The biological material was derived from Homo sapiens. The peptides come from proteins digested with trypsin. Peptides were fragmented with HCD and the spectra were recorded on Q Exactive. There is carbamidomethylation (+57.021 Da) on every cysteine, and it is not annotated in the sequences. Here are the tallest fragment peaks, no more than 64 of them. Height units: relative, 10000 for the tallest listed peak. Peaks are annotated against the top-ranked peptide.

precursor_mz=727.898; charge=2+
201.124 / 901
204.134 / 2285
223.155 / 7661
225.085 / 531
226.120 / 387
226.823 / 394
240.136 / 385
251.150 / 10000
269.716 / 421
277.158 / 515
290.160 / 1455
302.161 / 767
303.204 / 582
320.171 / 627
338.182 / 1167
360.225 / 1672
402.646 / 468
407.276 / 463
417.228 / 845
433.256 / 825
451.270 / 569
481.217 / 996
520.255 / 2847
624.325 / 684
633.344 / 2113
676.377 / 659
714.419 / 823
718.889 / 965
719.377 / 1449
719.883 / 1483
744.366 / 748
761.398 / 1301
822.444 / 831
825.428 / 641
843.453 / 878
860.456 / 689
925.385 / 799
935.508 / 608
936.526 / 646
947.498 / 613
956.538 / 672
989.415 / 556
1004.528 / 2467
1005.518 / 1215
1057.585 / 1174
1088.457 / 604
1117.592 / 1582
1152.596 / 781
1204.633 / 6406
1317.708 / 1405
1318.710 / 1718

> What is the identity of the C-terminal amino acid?
K = lysine.

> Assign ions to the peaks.
* 251.150 = b2+
* 223.155 = a2+
* 1204.633 = y12+
* 520.255 = y5+
* 1004.528 = y10+
* 204.134 = y2+
* 633.344 = y6+
* 1318.710 = y13+ iso1
* 360.225 = y4+
* 1117.592 = y11+
* 719.883 = prec-NH3++ iso1
* 719.377 = prec-NH3++
* 1317.708 = y13+
* 761.398 = y7+
* 338.182 = b3+
* 718.889 = prec-H2O++
* 201.124 = int LS
* 843.453 = y8-NH3+
* 822.444 = b8+
* 433.256 = b4-H2O+
* 1152.596 = b11+
* 744.366 = y7-NH3+
* 860.456 = y8+
* 676.377 = b7-H2O+
* 320.171 = b3-H2O+
* 947.498 = y9+
* 303.204 = y3+
* 451.270 = b4+

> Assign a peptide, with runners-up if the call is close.
HLSLGSVQLCGVGK [very high]

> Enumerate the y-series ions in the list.
y2, y3, y4, y5, y6, y7, y8, y9, y10, y11, y12 and y13.

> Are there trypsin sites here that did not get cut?
Count: 0.

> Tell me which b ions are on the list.
b2, b3, b4, b8 and b11.

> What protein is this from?
Glycogen debranching enzyme (AGL, P35573), residues 1039 to 1052.